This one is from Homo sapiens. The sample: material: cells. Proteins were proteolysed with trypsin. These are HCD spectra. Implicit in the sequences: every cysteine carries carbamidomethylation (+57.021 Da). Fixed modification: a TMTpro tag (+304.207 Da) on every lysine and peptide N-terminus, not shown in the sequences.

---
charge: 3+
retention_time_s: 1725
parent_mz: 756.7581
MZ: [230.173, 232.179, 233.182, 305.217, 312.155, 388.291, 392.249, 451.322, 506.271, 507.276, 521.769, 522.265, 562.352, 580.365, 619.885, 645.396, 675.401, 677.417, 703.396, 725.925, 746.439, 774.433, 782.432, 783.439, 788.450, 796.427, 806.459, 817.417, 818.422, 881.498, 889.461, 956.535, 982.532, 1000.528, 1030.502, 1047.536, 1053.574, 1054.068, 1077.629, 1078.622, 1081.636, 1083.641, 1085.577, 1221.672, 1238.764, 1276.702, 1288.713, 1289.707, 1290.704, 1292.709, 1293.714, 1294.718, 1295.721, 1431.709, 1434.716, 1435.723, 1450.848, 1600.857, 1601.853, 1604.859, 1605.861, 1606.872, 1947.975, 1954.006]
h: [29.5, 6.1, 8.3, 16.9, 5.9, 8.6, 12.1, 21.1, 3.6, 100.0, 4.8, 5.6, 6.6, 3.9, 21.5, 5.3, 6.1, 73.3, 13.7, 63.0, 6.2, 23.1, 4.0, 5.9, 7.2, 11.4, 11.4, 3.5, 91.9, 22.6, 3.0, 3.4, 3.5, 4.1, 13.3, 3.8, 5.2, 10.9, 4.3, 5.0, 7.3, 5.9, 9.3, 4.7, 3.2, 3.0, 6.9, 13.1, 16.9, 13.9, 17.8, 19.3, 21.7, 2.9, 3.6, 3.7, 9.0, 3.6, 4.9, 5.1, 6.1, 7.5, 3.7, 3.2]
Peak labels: y1 +K (451.322) | y2 +E (580.365) | y3 +P (677.417) | y4 +E (806.459) | y5 +K (1238.764) | y5++ (619.885) | y7 +PD (1450.848) | y7++ (725.925) | y8++ +D (783.439) | y10++ +PV (881.498) | b1 +S (392.249) | b2 +D (507.276) | b4 +PV (703.396) | b5 +D (818.422) | b7 +PD (1030.502) | b9++ +KE (796.427) | y2-H2O (562.352) | y4-H2O (788.450) | y8-H2O++ (774.433) | a4 (675.401) | internal DPV (312.155) | internal PDK (645.396) | internal PVDPDK (956.535) | internal PDKEPE (1000.528) | intact tag (305.217)
Ranked matches:
* SDPVDPDKEPEK: high
Monoisotopic mass: 2267.2467 Da
Precursor error: +2.6 ppm
Cleavages seen: 9 of 11
From protein: Msx2-interacting protein (SPEN, Q96T58)
Organism: Homo sapiens
Precursor neutral mass: 2267.252 Da
Residues whose order the peaks leave open: P3-V4, P6-D7